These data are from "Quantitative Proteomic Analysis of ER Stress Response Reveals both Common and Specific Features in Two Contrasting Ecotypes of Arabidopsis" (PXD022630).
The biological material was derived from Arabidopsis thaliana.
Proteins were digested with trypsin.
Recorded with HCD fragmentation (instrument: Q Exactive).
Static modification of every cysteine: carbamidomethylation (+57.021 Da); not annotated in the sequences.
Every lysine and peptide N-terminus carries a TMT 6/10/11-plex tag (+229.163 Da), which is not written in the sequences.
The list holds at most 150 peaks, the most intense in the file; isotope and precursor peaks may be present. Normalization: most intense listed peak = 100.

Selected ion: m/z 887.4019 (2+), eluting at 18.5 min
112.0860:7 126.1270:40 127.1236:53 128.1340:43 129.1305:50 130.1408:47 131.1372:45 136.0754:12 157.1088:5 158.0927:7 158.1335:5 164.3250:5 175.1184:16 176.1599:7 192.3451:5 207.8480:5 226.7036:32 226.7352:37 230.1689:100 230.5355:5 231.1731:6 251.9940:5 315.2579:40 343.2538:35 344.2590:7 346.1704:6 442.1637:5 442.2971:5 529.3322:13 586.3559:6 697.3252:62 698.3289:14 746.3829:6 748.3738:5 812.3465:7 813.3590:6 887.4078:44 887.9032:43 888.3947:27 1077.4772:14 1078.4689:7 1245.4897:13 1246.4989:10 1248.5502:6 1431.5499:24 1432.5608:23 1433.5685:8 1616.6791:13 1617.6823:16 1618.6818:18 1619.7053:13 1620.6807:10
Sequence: IWGCSEDGNYTSR
Est. probability: 0.99
Modifications: only the fixed ones; Calculated monoisotopic mass: 1772.7991 Da; Mass error: -5.5 ppm; Share of listed intensity explained: 79%; Bond coverage: 8 of 12; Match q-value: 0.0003; Observed mass: 1772.789 Da; Residues whose order the peaks leave open: S5-E6, G8-N9, Y10-S12
Annotation:
230.1689	whole tag
697.3252	y6
127.1236	reporter ion
129.1305	reporter ion
130.1408	reporter ion
131.1372	reporter ion
887.4078	precursor^2
887.9032	precursor^2 isotope
128.1340	reporter ion
315.2579	a1
126.1270	reporter ion
343.2538	b1
888.3947	precursor^2 2nd isotope
1431.5499	y12
1432.5608	y12 isotope
175.1184	y1
698.3289	y6 isotope
1077.4772	b7
529.3322	b2
136.0754	immonium Y
1433.5685	y12 2nd isotope
812.3465	y7
1078.4689	b7 isotope
344.2590	b1 isotope
112.0860	immonium R-NH3
158.0927	y1-NH3
746.3829	b4
346.1704	y3-NH3
813.3590	y7 isotope
586.3559	b3
1248.5502	b9
231.1731	whole tag isotope
157.1088	y1-H2O